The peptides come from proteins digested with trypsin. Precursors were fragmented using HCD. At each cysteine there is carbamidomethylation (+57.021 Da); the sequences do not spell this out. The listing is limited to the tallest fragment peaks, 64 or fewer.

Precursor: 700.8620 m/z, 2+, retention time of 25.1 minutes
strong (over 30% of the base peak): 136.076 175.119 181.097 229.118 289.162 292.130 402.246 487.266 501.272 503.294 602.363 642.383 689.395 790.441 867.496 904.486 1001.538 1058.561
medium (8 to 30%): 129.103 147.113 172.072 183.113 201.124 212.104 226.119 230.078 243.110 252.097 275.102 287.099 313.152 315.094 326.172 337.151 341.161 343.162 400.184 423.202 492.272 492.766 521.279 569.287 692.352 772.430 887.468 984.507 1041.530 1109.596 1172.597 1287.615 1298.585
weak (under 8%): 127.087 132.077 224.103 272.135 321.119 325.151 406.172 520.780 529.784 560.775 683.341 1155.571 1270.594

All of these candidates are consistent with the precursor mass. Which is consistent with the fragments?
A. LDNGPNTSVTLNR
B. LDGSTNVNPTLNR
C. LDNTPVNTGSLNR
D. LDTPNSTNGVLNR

Answer: A, LDNGPNTSVTLNR. b and y ions matched to peaks: 16 for A, 7 for B, 9 for C and 6 for D.

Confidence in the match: 99%
Annotated peaks:
172.072,internal NG
175.119,y1
201.124,a2
212.104,internal PN
229.118,b2
230.078,internal DN
272.135,y2-NH3
287.099,internal DNG
289.162,y2
313.152,internal PNT
325.151,b3-H2O
343.162,b3
400.184,b4
402.246,y3
492.272,y9-H2O++
501.272,y9++
503.294,y4
520.780,y10-H2O++
529.784,y10++
602.363,y5
689.395,y6
692.352,parent-NH3++
772.430,y7-H2O
790.441,y7
904.486,y8
984.507,y9-NH3
1001.538,y9
1041.530,y10-NH3
1058.561,y10
1155.571,y11-NH3
1172.597,y11
1270.594,y12-NH3
Another precursor seems to contribute: YQNQPQPLDVAK/2 at m/z 700.86, with y1 147.113, b2 292.130, b3 406.172, y6 642.383, y8 867.496, y10 1109.596